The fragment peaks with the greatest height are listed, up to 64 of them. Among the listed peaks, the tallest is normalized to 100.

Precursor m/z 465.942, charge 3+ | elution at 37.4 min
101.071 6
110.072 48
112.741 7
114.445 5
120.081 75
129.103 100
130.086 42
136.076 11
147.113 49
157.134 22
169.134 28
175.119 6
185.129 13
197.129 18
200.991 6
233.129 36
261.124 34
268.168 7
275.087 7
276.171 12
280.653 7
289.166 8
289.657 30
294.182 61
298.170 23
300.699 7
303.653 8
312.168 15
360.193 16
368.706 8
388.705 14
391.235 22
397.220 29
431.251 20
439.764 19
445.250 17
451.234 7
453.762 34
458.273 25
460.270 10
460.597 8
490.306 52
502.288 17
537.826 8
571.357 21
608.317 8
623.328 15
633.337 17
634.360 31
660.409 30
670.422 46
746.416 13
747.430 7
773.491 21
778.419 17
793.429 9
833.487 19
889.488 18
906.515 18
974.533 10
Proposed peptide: KAGQTHLGLPVFK
Assignment confidence: firm
Modified residues: none
Explained intensity: 60%
Backbone bonds with an ion: 8 of 12
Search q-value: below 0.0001
Protein's organism: Gibberella zeae
Residues the ladder does not order: A2-H6
Fragment ions: 101.071 [immonium Q], 110.072 [immonium H], 120.081 [immonium F], 129.103 [y(1)-H2O], 130.086 [y(1)-NH3], 147.113 [y(1)], 197.129 [y(3)^2], 268.168 [int. GLP], 276.171 [y(2)-H2O], 294.182 [y(2)], 303.653 [b(6)-NH3^2], 312.168 [b(6)^2], 360.193 [b(7)-NH3^2], 368.706 [b(7)^2], 388.705 [b(8)-NH3^2], 397.220 [b(8)^2], 445.250 [b(9)-NH3^2], 453.762 [b(9)^2], 460.270 [p-NH3^3], 490.306 [y(4)], 502.288 [b(10)^2], 623.328 [b(6)], 634.360 [y(12)^2], 660.409 [y(6)], 773.491 [y(7)], 793.429 [b(8)], 889.488 [b(9)-NH3], 906.515 [b(9)]

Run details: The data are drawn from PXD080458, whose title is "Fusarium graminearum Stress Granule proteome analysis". organism=Fusarium graminearum. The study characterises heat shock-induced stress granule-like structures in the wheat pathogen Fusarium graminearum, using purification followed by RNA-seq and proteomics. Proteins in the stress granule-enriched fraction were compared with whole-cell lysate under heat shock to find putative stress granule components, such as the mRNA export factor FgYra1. Sample details: extract: stress granule-enriched fraction. The proteins had been digested by trypsin. Data acquired on Q Exactive.